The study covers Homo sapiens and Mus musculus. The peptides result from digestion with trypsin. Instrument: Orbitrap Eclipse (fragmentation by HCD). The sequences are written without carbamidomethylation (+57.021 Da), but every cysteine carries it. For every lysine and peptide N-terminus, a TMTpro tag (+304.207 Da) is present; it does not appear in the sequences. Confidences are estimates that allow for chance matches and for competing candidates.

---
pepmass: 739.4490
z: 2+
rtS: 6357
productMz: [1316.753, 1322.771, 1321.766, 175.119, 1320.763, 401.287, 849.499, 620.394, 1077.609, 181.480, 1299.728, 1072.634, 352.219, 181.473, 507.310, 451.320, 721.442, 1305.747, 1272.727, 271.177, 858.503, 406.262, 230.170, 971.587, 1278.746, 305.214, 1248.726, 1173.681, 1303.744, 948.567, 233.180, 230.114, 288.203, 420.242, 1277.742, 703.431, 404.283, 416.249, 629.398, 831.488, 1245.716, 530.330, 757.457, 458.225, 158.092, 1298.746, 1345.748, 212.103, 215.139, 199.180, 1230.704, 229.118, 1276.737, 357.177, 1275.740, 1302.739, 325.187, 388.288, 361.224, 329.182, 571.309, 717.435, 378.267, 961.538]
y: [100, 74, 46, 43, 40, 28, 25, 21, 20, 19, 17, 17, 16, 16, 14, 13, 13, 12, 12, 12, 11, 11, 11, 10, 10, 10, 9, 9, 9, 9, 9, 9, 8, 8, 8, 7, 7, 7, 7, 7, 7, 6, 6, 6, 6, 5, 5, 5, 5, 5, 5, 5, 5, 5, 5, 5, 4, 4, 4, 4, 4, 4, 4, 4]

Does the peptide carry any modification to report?
No, there is none to report.

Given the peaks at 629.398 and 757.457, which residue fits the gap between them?
Peak-to-peak difference 128.059; matches glutamine (Q), residue mass 128.059.

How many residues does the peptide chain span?
Peptide length = 10 residues.

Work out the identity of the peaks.
y1 (175.12), y2 (288.20), y3 (401.29), y4 (530.33), y5 (629.40), y6 (757.46), y7 (858.50), y8 (971.59), y9 (1072.63), b1 (406.26), b2 (507.31), b3 (620.39), b4 (721.44), b5 (849.50), b6 (948.57), b7 (1077.61), y1-NH3 (158.09), y2-NH3 (271.18), b4-H2O (703.43), b5-H2O (831.49), a1 (378.27), int. TQV (329.18), int. QVE (357.18), int. TQVE (458.23), intact tag (305.21)

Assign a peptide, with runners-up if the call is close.
TTLTQVEIIR
How sure: confident

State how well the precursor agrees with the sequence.
Theory gives m/z 739.4491; the error is then -0.1 ppm.

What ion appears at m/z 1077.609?
The ion b7 gives the peak at m/z 1077.609; it corresponds to the first 7 residues (TTLTQVE), charge 1+.